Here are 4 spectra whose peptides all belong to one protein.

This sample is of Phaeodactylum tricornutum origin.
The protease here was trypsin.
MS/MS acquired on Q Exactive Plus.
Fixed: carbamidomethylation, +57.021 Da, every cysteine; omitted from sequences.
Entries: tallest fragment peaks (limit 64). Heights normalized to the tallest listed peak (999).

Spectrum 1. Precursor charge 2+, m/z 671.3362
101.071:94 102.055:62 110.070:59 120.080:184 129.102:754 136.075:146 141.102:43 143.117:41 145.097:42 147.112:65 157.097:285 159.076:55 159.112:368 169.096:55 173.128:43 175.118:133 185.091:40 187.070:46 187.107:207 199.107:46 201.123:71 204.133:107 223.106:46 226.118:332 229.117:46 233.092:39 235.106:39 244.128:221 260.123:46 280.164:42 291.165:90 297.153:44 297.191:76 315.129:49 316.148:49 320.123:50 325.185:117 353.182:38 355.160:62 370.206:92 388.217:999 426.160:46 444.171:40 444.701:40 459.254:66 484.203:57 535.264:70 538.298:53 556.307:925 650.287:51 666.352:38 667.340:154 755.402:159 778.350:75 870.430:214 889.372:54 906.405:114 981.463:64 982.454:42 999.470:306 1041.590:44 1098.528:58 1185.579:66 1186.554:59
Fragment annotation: 147.11: y_1 +K; 204.13: y_2 +G; 291.17: y_3 +S; 388.22: y_4 +P; 459.25: y_5 +A; 556.31: y_6 +P; 755.40: y_8 +AQ; 870.43: y_9 +D; 999.47: y_10 +E; 1098.53: y_11 +V; 1185.58: y_12 +S; 157.10: b_2 +GV; 244.13: b_3 +S; 187.11: y_2-NH3; 370.21: y_4-H2O; 538.30: y_6-H2O; 666.35: y_7-H2O; 667.34: y_7-NH3; 981.46: y_10-H2O; 226.12: b_3-H2O; 325.19: b_4-H2O; 129.10: a_2; 141.10: PA-CO internal; 159.08: DA-CO internal; 169.10: PA internal; 185.09: PS internal; 187.07: DA internal; 201.12: VE-CO internal; 229.12: VE internal; 297.15: AQP internal; 315.13: DAQ internal; 316.15: SVE internal; 353.18: PAPS internal; 444.17: EDAQ internal; 101.07: imm(Q); 102.06: imm(E)
ID: GVSVEDAQPAPSGK
Estimated confidence: 0.99
Also possible: none

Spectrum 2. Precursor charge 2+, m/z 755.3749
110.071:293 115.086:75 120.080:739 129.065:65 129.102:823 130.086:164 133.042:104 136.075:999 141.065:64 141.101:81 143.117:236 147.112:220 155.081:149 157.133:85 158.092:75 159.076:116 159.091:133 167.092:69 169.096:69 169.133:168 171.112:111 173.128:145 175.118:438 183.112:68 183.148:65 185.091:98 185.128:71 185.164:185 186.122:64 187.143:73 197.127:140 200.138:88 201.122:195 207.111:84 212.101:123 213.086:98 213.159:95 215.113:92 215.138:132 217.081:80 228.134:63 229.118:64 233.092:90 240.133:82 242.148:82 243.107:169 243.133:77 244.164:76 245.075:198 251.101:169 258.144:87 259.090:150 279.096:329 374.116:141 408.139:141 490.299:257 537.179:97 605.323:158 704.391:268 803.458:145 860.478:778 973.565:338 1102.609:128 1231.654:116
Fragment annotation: 175.12: y_1 +R; 490.30: y_4 +ITT; 605.32: y_5 +D; 704.39: y_6 +V; 803.46: y_7 +V; 860.48: y_8 +G; 973.57: y_9 +L; 1102.61: y_10 +E; 1231.65: y_11 +E; 279.10: b_2 +YD; 408.14: b_3 +E; 537.18: b_4 +E; 158.09: y_1-NH3; 251.10: a_2; 374.12: DEE internal; 136.08: imm(Y)
ID: YDEELGVVDITTR
Estimated confidence: 0.99
Also possible: none

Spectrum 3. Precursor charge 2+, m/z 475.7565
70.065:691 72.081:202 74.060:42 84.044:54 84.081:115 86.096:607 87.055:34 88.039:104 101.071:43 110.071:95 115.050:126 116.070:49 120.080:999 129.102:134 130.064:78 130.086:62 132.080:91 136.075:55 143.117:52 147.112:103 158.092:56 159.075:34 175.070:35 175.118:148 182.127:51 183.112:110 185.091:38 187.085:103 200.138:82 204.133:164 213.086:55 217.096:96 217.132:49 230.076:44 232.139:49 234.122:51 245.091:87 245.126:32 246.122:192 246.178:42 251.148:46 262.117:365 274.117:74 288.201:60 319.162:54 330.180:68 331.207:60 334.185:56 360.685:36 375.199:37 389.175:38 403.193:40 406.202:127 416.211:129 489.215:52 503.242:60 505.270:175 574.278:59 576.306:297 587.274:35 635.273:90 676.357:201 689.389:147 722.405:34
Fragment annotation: 175.12: y_1 +R; 406.20: y_4 +SGS; 505.27: y_5 +V; 576.31: y_6 +A; 689.39: y_7 +I; 262.12: b_2 +FN; 375.20: b_3 +I; 158.09: y_1-NH3; 245.13: y_2-NH3; 389.18: y_4-NH3; 245.09: b_2-NH3; 234.12: a_2; 72.08: imm(V); 86.10: imm(L/I); 87.06: imm(N); 120.08: imm(F)
ID: FNIAVSGSR
Estimated confidence: 0.99
Also possible: none

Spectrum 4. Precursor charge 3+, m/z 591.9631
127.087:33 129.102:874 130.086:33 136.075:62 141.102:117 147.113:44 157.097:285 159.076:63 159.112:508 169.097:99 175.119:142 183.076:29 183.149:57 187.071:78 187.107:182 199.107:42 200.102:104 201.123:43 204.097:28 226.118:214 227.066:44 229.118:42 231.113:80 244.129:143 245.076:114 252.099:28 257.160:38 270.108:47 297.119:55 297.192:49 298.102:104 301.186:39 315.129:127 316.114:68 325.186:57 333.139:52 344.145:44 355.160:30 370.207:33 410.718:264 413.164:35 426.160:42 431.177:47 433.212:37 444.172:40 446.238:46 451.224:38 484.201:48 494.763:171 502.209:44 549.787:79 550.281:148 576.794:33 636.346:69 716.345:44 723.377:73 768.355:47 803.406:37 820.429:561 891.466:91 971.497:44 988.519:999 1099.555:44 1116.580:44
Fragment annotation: 175.12: y_1 +R; 226.12: y_3^2+ +FE; 636.35: y_5 +GK; 723.38: y_6 +S; 820.43: y_7 +P; 410.72: y_7^2+; 891.47: y_8 +A; 446.24: y_8^2+; 988.52: y_9 +P; 494.76: y_9^2+; 1116.58: y_10 +Q; 716.35: y_13^2+ +EDA; 157.10: b_2 +GV; 244.13: b_3 +S; 803.41: y_7-NH3; 971.50: y_9-NH3; 1099.56: y_10-NH3; 549.79: y_10-H2O^2+; 550.28: y_10-NH3^2+; 325.19: b_4-H2O; 768.36: b_8-H2O; 129.10: a_2; 141.10: PA-CO internal; 159.08: DA-CO internal; 159.11: VS-CO internal; 169.10: PA internal; 187.07: DA internal; 187.11: VS internal; 200.10: AQ internal; 201.12: VE-CO internal; 227.07: ED-H2O internal; 229.12: VE internal; 245.08: ED internal; 298.10: EDA-H2O internal; 315.13: DAQ internal; 316.11: EDA internal; 344.15: VED internal; 370.21: PSGK internal; 431.18: SVED internal; 444.17: EDAQ internal
ID: GVSVEDAQPAPSGKFER
Estimated confidence: 0.99
Also possible: none

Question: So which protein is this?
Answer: Ferredoxin--nitrite reductase, chloroplastic (PTTT1_LOCUS13892, A0A8J9SIH4).

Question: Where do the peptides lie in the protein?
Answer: YDEELGVVDITTR (44-56), FNIAVSGSR (142-150), GVSVEDAQPAPSGK (257-270), GVSVEDAQPAPSGKFER (257-273).

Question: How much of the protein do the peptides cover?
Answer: Together they cover 39 out of 488 residues (8%).